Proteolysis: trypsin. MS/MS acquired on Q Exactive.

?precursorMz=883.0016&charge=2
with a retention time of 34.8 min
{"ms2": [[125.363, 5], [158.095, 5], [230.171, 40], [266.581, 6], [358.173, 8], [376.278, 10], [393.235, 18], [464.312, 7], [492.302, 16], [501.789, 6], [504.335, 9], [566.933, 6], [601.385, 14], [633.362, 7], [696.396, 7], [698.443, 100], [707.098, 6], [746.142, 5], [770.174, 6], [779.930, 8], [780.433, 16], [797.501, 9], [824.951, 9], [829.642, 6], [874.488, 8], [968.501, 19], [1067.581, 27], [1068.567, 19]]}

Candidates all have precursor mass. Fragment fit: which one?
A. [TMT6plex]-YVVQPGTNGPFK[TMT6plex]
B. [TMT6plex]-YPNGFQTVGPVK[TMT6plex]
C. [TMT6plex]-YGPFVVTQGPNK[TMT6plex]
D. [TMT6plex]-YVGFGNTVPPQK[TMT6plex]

Pick D, [TMT6plex]-YVGFGNTVPPQK[TMT6plex].

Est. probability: 99%
Assigned peaks:
698.443: y4
230.171: intact tag
1067.581: b8
968.501: b7
393.235: b1
492.302: b2
601.385: y3
376.278: y1
797.501: y5
504.335: y2
874.488: prec-NH3++
464.312: a2
696.396: b4